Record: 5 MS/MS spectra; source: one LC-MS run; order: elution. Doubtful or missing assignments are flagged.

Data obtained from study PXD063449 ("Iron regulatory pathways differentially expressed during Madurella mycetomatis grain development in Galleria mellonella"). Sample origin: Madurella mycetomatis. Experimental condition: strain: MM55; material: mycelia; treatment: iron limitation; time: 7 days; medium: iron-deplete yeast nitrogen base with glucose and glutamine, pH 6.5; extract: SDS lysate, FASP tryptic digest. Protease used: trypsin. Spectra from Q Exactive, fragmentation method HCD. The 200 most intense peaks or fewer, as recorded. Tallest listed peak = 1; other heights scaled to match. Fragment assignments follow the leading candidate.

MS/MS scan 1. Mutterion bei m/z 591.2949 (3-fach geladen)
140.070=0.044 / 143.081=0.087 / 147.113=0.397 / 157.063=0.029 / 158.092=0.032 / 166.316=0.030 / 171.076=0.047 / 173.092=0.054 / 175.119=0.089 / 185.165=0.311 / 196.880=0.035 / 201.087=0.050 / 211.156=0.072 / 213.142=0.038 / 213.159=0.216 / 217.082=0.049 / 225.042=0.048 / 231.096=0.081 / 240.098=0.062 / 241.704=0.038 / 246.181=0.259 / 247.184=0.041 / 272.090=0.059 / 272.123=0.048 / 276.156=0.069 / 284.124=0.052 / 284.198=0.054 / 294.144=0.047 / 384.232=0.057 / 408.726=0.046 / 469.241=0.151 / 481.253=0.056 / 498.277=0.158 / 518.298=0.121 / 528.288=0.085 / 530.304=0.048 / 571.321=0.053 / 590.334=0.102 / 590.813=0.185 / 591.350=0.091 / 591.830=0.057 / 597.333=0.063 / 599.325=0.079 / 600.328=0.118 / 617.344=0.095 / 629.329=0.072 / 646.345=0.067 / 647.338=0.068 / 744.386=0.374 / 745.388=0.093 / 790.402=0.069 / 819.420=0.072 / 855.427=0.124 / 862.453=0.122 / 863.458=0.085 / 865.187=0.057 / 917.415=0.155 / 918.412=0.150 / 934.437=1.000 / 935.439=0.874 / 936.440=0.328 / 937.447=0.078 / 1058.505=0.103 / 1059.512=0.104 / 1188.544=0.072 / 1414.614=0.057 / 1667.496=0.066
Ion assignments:
276.156 y2 +KE
518.298 y5 +GGK
647.338 y6 +E
744.386 y7 +P
1058.505 y10 +GEQ
213.159 b2 +VL
284.198 b3 +A
629.329 y6-H2O
855.427 y8-NH3
185.165 a2
272.123 int. AAE
284.124 int. PEG
469.241 int. PEGGK
597.333 int. PEGGKK
745.388 y7 M+1
1059.512 y10 M+1
Possible sequences: {"VLAAETEGEQPEGGKKE": "probable, 90%"}
Modifications: none
Theoretical neutral mass: 1770.8636 Da
Species: Madurella mycetomatis

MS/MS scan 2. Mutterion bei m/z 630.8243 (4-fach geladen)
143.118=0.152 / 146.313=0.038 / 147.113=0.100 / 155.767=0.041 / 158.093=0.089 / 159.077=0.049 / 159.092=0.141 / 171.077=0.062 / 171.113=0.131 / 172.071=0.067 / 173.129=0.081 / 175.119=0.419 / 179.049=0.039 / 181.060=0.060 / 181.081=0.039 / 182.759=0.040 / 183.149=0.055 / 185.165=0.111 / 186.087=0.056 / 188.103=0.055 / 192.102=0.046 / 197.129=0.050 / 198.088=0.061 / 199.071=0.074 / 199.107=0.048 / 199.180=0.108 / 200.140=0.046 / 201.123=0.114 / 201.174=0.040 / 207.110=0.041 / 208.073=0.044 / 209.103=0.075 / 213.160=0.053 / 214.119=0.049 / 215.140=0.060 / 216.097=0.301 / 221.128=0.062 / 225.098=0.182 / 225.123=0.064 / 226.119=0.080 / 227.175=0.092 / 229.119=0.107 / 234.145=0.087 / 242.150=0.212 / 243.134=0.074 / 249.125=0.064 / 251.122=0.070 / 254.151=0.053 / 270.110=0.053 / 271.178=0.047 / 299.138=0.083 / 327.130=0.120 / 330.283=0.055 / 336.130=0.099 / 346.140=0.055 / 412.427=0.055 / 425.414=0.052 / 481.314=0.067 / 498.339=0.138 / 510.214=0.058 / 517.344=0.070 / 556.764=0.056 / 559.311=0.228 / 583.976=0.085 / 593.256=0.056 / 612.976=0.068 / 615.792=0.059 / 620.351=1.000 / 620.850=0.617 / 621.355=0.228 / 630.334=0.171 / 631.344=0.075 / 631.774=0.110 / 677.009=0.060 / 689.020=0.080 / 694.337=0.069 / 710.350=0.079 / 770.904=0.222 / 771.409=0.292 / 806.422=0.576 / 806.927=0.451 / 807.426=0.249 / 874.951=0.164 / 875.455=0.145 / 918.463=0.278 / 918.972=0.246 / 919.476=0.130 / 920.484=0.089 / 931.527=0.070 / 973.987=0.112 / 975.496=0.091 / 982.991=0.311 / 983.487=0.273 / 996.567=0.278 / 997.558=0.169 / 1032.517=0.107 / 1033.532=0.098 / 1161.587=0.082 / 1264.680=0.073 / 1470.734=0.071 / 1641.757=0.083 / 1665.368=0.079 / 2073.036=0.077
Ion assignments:
175.119 y1 +R
498.339 y4 +PIL
996.567 y8
620.351 y10++ +SR
770.904 y12++ +WD
806.422 y13++ +A
874.951 y14++ +H
918.463 y15++ +S
982.991 y16++ +E
1032.517 y17++ +V
216.097 b2 +TN
158.093 y1-NH3
271.178 y2-NH3
481.314 y4-NH3
973.987 y16-H2O++
198.088 b2-H2O
199.071 b2-NH3
270.110 b3-NH3
327.130 b4-NH3
188.103 a2
143.118 int. GL-CO
171.113 int. GL
185.165 int. LV-CO
186.087 int. NA
199.180 int. IL-CO
201.123 int. VE-CO
209.103 int. HA
213.160 int. LV
225.098 int. SH
226.119 int. PQ
227.175 int. IL
229.119 int. VE
242.150 int. AGL
159.092 Imm-W
620.850 y10++ M+1
621.355 y10++ M+2
771.409 y12++ M+1
806.927 y13++ M+1
807.426 y13++ M+2
875.455 y14++ M+1
918.972 y15++ M+1
919.476 y15++ M+2
983.487 y16++ M+1
Possible sequences: {"TNAGLVESHAWDSRPQSWPILR": "secure, 99%"}
Modifications: none
Theoretical neutral mass: 2519.2670 Da
Species: Madurella mycetomatis

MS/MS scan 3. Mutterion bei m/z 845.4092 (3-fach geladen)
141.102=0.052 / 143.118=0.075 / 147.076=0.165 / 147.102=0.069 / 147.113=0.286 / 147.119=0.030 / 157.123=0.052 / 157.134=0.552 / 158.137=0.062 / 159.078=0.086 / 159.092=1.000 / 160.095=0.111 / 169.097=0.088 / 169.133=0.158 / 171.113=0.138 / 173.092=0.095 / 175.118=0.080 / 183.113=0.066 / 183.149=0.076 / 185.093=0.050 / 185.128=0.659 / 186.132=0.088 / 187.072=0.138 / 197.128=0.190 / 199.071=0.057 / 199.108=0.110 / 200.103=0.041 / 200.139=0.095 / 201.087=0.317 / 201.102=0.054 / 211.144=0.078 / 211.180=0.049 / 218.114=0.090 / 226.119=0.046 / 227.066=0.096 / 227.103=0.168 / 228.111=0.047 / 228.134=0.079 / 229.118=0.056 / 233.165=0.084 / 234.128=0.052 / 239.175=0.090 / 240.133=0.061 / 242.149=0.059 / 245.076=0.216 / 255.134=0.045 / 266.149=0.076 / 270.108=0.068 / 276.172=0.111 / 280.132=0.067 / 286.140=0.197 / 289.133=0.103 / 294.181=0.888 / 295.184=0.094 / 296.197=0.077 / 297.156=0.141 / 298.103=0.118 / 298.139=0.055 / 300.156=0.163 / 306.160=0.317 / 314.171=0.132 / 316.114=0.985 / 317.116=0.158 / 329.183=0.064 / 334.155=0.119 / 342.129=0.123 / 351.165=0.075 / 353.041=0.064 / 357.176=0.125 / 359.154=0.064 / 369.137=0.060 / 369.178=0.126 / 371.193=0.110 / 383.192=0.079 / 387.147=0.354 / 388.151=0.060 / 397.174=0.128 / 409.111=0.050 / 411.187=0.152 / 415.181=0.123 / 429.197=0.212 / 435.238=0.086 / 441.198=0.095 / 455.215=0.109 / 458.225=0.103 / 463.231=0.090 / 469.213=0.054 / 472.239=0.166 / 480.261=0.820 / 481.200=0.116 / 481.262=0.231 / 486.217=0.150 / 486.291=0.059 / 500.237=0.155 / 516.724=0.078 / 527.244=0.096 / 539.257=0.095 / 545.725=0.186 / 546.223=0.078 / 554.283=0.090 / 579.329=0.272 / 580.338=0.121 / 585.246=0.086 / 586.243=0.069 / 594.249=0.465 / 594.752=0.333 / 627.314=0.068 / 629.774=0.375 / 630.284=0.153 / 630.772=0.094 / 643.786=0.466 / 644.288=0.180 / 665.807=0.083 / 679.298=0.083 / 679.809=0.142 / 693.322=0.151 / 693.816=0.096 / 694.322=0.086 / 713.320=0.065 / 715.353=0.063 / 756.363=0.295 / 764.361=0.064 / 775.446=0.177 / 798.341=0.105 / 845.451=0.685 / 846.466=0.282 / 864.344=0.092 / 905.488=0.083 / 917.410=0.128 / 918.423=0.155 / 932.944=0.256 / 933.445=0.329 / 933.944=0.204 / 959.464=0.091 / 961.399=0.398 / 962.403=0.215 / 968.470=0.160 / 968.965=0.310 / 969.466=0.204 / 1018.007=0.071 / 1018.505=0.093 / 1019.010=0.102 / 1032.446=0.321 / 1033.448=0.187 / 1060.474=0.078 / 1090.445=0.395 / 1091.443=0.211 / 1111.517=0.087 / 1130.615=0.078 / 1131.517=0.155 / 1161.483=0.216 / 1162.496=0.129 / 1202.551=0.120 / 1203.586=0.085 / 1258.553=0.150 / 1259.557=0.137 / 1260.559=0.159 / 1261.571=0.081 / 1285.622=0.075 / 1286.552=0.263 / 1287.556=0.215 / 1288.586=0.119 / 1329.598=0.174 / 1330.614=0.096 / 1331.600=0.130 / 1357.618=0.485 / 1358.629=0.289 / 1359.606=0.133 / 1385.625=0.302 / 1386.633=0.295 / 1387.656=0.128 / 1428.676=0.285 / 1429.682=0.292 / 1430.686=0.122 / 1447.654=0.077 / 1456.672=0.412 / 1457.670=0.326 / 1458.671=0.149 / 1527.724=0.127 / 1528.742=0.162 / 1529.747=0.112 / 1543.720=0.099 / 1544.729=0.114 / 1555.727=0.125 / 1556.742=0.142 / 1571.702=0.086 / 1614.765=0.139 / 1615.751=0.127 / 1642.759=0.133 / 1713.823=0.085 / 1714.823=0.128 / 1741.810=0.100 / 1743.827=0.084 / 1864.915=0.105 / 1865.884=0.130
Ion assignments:
147.113 y1 +K
294.181 y2 +F
480.261 y3 +W
579.329 y4 +V
775.446 y6 +PV
932.944 y16++
968.470 y17++ +A
1018.007 y18++ +V
185.128 b2 +LA
314.171 b3 +E
429.197 b4 +D
500.237 b5 +A
276.172 y2-H2O
463.231 y3-NH3
1387.656 y12-NH3
959.464 y17-H2O++
1202.551 y22-NH3++
411.187 b4-H2O
157.134 a2
472.239 a5
242.149 int. AVA
280.132 int. APE-H2O
286.140 int. DAV
296.197 int. PVV
298.103 int. AED-H2O
298.139 int. APE
316.114 int. AED
342.129 int. DEP
357.176 int. DAVA
415.181 int. EDAV
441.198 int. DEPV
159.092 Imm-W
158.137 a2 M+1
160.095 Imm-W M+1
186.132 b2 M+1
295.184 y2 M+1
317.116 int. AED M+1
481.262 y3 M+1
933.445 y16++ M+1
933.944 y16++ M+2
968.965 y17++ M+1
969.466 y17++ M+2
1018.505 y18++ M+1
1019.010 y18++ M+2
Possible sequences: {"LAEDAVAPEYAGRGDDEPVVWFK": "secure, 99%"}
Modifications: none
Theoretical neutral mass: 2533.2125 Da
Species: Madurella mycetomatis

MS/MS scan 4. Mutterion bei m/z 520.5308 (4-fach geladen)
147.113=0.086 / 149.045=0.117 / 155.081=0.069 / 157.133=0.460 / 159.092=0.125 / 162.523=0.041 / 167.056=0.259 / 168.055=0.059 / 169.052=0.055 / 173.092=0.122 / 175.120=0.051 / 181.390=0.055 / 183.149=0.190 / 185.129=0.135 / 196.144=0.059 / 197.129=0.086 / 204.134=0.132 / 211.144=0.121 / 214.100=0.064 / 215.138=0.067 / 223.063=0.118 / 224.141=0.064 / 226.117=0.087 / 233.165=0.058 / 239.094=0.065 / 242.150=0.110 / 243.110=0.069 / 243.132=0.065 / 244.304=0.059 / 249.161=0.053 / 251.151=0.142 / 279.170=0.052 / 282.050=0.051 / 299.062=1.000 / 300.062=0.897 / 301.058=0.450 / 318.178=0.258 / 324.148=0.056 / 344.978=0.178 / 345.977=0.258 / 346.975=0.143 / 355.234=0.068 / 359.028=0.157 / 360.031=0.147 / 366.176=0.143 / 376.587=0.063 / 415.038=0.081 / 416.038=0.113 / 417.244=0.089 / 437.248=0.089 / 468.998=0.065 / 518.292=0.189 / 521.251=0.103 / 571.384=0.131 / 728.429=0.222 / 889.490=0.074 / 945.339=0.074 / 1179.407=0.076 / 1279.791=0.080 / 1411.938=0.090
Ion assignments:
147.113 y1 +K
204.134 y2 +G
318.178 y3 +N
417.244 y4 +V
518.292 y5 +T
728.429 y7 +PI
185.129 b2 +AL
157.133 a2
366.176 int. DLH
159.092 Imm-W
Possible sequences: {"ALVDLHWSWDKPITVNGK": "probable, 90%"}
Modifications: none
Theoretical neutral mass: 2078.0949 Da
Species: Madurella mycetomatis

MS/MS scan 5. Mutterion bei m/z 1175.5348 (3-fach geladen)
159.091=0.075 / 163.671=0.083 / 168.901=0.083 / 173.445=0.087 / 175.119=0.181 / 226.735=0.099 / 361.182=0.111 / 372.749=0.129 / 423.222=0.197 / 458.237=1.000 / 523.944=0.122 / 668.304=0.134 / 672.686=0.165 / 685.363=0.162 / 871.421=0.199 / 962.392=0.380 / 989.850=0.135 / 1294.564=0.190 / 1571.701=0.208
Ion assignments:
175.119 y1 +R
361.182 y3 +GE
458.237 y4 +P
685.363 y7 +GAV
871.421 y9 +GE
1571.701 y18
962.392 b8
423.222 int. DPPL
159.091 Imm-W
Possible sequences: {"SPWSNQFDPPLDEAGVGGVGAGGSNEGAGEGAVPGER": "uncertain, 60%", "something else": "uncertain, 40%"}